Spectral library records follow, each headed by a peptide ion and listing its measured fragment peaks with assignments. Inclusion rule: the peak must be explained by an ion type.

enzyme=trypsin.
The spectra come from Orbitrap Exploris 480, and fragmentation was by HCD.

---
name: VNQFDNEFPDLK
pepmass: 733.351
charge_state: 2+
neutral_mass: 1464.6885
mz_array: [101.071,120.081,129.102,130.086,147.113,186.123,197.092,213.087,214.118,226.082,242.186,243.108,244.093,260.196,314.183,325.150,326.172,342.177,359.120,375.223,390.177,454.267,472.277,489.249,505.201,506.190,617.789,619.345,724.841,730.380,830.324,847.357,862.431,959.442,960.424,977.456,1124.526,1235.553,1252.582,1366.637]
intensity_array: [40,8,12,8,22,7,13,8,35,9,3,23,3,43,3,9,6,31,5,7,5,8,100,4,3,7,20,34,3,3,5,4,22,4,6,57,63,16,18,5]
assignment: ["imm Q","imm F","y(1)-18","y(1)-17","y(1)","a(2)","b(2)-17","int PD","b(2)","int NE-18","y(2)-18","int NQ","int NE","y(2)","a(3)","b(3)-17","int PDL","b(3)","int DNE","y(3)","int NQF","y(4)-18","y(4)","b(4)","int NQFD","int FDNE","y(10)-18^2","y(5)","parent-17^2","y(6)-18","b(7)-17","b(7)","y(7)","y(8)-18","y(8)-17","y(8)","y(9)","y(10)-17","y(10)","y(11)"]
ID confidence: 99%

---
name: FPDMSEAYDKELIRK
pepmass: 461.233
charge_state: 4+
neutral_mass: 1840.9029
mz_array: [102.055,104.053,120.081,129.102,136.076,147.112,213.087,217.082,217.134,219.080,303.215,344.128,360.154,393.763,416.295,424.465,424.715,451.277,529.383,532.808,560.203,565.617,568.326,623.843,632.851,658.415,676.364,741.888,742.382,786.517,799.397,901.547]
intensity_array: [28,9,100,31,38,15,16,6,7,11,5,5,9,13,7,9,8,16,10,30,7,14,33,11,7,26,23,8,9,6,14,10]
assignment: ["imm E","imm M","imm F","y(1)-18","imm Y","y(1)","int PD","int SE","a(2)","int MS","y(2)","int PDM","b(3)","y(6)^2","y(3)","y(14)^4","y(14)^4+i","y(7)^2","y(4)","y(8)^2","int PDMSE","y(14)^3","y(9)^2","y(10)-18^2","y(10)^2","y(5)","y(11)^2","y(12)^2","y(12)^2+i","y(6)","y(13)^2","y(7)"]
ID confidence: 99%